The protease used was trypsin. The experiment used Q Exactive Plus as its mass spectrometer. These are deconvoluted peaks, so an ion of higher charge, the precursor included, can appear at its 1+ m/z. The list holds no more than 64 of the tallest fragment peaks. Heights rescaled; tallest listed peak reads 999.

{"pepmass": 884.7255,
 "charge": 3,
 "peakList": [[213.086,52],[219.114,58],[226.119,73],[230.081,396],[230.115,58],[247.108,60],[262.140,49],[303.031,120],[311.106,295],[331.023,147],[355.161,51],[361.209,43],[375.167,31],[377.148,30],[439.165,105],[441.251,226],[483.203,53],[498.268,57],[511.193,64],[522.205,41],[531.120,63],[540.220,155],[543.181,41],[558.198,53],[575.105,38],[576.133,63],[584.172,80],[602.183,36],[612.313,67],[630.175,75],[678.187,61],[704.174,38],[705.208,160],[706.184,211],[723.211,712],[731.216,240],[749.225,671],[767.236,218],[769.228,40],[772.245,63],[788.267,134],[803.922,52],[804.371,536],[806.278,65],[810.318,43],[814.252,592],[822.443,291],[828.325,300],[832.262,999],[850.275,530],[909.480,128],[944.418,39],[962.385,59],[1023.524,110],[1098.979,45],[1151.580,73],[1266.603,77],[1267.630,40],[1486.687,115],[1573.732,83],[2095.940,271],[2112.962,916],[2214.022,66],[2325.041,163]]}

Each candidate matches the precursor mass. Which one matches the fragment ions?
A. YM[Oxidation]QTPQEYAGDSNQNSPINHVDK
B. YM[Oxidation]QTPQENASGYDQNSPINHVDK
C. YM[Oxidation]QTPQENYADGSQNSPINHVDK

YM[Oxidation]QTPQENASGYDQNSPINHVDK, labeled B. b and y ions matched: 14 for A, 16 for B and 14 for C.

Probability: 99%
Labelled peaks: [(247.108, "b2-64"), (262.140, "y2"), (311.106, "b2"), (355.161, "internal PQE"), (361.209, "y3"), (375.167, "b3-64"), (377.148, "internal M[Oxidation]QT"), (439.165, "b3"), (498.268, "y4"), (522.205, "b4-18"), (612.313, "y5"), (822.443, "y7"), (909.480, "y8"), (944.418, "y17^2"), (1023.524, "y9"), (1151.580, "y10"), (1266.603, "y11"), (1486.687, "y13"), (1573.732, "y14"), (2095.940, "y19-17"), (2112.962, "y19"), (2214.022, "y20"), (2325.041, "y21-17")]